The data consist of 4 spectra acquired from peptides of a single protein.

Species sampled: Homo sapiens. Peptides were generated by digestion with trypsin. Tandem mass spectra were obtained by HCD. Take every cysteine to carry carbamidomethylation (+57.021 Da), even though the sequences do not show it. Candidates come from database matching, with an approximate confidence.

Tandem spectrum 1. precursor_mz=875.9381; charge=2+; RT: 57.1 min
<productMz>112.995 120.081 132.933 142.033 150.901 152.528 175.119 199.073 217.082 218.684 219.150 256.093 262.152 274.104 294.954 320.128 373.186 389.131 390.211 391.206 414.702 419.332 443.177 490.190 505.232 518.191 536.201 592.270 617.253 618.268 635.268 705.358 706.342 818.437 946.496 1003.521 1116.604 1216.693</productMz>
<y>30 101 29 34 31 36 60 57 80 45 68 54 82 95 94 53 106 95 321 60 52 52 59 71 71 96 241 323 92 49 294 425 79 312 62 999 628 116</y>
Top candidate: DTGN[Deamidated]FVIGQILSDQSR [almost certain]
Labelled peaks:
y1 +R: 175.119
y2 +S: 262.152
y3 +Q: 390.211
y4 +D: 505.232
y5 +S: 592.270
y6 +L: 705.358
y7 +I: 818.437
y8 +Q: 946.496
y9 +G: 1003.521
y10 +I: 1116.604
b2 +DT: 217.082
b3 +G: 274.104
b4 +N[Deamidated]: 389.131
b5 +F: 536.201
b6 +V: 635.268
y3-NH3: 373.186
b2-H2O: 199.073
b3-H2O: 256.093
b5-H2O: 518.191
b6-H2O: 617.253
int GN[Deamidated]F: 320.128
imm(F): 120.081

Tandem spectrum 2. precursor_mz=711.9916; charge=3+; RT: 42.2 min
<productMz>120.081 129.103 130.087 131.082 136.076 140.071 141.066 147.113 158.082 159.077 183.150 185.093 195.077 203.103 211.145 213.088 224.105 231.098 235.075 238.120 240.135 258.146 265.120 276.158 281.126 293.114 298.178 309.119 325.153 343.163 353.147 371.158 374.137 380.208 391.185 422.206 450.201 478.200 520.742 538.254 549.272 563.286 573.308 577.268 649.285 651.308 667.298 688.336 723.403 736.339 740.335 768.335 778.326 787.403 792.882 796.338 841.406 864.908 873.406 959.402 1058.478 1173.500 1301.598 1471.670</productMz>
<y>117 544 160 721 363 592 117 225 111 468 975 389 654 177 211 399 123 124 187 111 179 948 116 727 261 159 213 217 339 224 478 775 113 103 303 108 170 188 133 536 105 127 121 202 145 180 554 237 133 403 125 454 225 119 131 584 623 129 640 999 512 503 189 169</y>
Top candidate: ETGTPISM[Oxidation]KDVYEEFDEK [almost certain]
Labelled peaks:
y1 +K: 147.113
y2 +E: 276.158
y3 +D: 391.185
y4 +F: 538.254
y5 +E: 667.298
y6 +E: 796.338
y7 +Y: 959.402
y8 +V: 1058.478
y9 +D: 1173.500
y10 +K: 1301.598
y10++: 651.308
y12++ +SM[Oxidation]: 768.335
y14++ +PI: 873.406
b2 +ET: 231.098
y1-H2O: 129.103
y1-NH3: 130.087
y2-H2O: 258.146
y5-H2O: 649.285
y6-H2O: 778.326
y12-CH4SO: 1471.670
y12-CH4SO++: 736.339
y14-CH4SO++: 841.406
b2-H2O: 213.088
b4-H2O: 371.158
a2: 203.103
int TG-CO: 131.082
int TG-H2O: 141.066
int TG: 159.077
int PI-CO: 183.150
int PI: 211.145
int SM[Oxidation]: 235.075
int YE-CO: 265.120
int YE: 293.114
int PIS: 298.178
int SM[Oxidation]KD: 478.200
int PISM[Oxidation]K: 573.308
int PISM[Oxidation]KD: 688.336
imm(F): 120.081
imm(Y): 136.076

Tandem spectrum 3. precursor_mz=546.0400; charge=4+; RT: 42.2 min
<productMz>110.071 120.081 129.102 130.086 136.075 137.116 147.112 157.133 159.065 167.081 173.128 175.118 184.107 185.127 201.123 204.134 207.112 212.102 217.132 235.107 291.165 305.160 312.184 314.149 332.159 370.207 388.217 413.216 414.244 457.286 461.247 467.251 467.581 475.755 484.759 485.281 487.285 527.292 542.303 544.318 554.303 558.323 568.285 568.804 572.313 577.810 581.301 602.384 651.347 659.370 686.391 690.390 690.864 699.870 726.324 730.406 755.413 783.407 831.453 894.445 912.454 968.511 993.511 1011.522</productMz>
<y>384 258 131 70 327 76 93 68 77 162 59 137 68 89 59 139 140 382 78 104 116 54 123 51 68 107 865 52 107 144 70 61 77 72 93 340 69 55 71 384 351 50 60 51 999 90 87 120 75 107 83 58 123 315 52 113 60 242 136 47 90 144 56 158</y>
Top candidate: RSIGASPNPFSVHTATAVPSGK [almost certain]
Labelled peaks:
y1 +K: 147.112
y2 +G: 204.134
y3 +S: 291.165
y4 +P: 388.217
y5 +V: 487.285
y6 +A: 558.323
y7 +T: 659.370
y8 +A: 730.406
y9 +T: 831.453
y10 +H: 968.511
y10++: 484.759
y12++ +SV: 577.810
y13++ +F: 651.347
y14++ +P: 699.870
b4: 414.244
b5 +A: 485.281
b6 +S: 572.313
b8 +PN: 783.407
y1-H2O: 129.102
y1-NH3: 130.086
y4-H2O: 370.207
y10-H2O++: 475.755
y12-H2O++: 568.804
y14-H2O++: 690.864
b6-H2O: 554.303
a5: 457.286
a6: 544.318
a8: 755.413
int SI-CO: 173.128
int PN-CO: 184.107
int SI: 201.123
int FS-CO: 207.112
int PN: 212.102
int FS: 235.107
int PFS-H2O: 314.149
int PFS: 332.159
int PFSVH: 568.285
imm(H): 110.071
imm(F): 120.081

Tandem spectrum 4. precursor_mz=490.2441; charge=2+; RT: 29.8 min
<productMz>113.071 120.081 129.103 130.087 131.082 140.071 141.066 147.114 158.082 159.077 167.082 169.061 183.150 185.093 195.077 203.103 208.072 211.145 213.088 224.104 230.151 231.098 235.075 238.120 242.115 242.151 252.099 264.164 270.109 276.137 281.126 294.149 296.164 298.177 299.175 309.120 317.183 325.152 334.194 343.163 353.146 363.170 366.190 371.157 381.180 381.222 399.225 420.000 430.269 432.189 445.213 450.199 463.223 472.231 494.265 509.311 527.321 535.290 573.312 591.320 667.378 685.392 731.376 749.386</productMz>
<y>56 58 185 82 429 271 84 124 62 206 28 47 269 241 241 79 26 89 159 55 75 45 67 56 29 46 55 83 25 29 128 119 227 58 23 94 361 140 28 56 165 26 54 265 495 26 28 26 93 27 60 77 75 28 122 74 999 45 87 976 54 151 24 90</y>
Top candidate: ETGTPISM[Oxidation]K [almost certain]
Labelled peaks:
y1 +K: 147.114
y2 +M[Oxidation]: 294.149
y3 +S: 381.180
y4 +I: 494.265
y5 +P: 591.320
y5++: 296.164
y7 +GT: 749.386
b2 +ET: 231.098
y1-H2O: 129.103
y1-NH3: 130.087
y2-CH4SO: 230.151
y2-H2O: 276.137
y3-CH4SO: 317.183
y3-H2O: 363.170
y4-CH4SO: 430.269
y5-CH4SO: 527.321
y5-H2O: 573.312
y5-CH4SO++: 264.164
y7-CH4SO: 685.392
y7-H2O: 731.376
y7-H2O++: 366.190
b2-H2O: 213.088
b3-H2O: 270.109
b4-H2O: 371.157
a2: 203.103
int PIS: 298.177
int TPIS: 399.225
int PISM[Oxidation]: 445.213

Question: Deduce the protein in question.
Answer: DNA polymerase alpha catalytic subunit (POLA1, P09884).

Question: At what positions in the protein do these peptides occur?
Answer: RSIGASPNPFSVHTATAVPSGK (185-206), ETGTPISMK (403-411), ETGTPISMKDVYEEFDEK (403-420), DTGNFVIGQILSDQSR (1090-1105).

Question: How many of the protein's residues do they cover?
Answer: The coverage comes to 56 of 1462 residues, or 4%.